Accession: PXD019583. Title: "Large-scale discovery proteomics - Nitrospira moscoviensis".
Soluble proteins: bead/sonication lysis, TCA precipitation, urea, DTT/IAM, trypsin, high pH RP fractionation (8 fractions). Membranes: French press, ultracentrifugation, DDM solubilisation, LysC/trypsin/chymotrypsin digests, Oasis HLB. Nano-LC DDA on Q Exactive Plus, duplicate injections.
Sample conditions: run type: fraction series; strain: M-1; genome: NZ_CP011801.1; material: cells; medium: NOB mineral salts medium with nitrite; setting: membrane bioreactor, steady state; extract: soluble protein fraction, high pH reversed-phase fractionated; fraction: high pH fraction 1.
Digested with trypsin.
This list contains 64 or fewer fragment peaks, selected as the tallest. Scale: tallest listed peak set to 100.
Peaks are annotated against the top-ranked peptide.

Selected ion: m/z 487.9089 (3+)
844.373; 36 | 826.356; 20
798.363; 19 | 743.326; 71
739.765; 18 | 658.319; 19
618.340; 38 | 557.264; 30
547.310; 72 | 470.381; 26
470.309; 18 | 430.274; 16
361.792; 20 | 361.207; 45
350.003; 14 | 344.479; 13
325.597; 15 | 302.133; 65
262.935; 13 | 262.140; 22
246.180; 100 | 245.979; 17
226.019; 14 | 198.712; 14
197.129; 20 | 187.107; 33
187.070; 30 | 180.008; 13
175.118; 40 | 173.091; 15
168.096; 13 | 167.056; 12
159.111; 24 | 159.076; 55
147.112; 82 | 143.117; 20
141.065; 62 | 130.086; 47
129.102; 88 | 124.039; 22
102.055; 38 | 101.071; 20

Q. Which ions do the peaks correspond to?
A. imm. E = 102.055, y_1-H2O = 129.102, y_1-NH3 = 130.086, y_1 = 147.112, a_2 = 159.076, internal-SV-CO = 159.111, internal-TA = 173.091, b_2 = 187.070, internal-SV = 187.107, y_2 = 246.180, internal-SVD = 302.133, y_3 = 361.207, y_5 = 547.310, y_6 = 618.340, b_7 = 743.326, b_8-H2O = 826.356, b_8 = 844.373

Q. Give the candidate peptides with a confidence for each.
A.
1) GELRDGDTASVDVK	99%

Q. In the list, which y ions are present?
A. y1, y2, y3, y5 and y6.

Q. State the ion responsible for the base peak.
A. The annotation at m/z 246.180 is y_2, which stands for the last 2 residues (VK), charge 1+.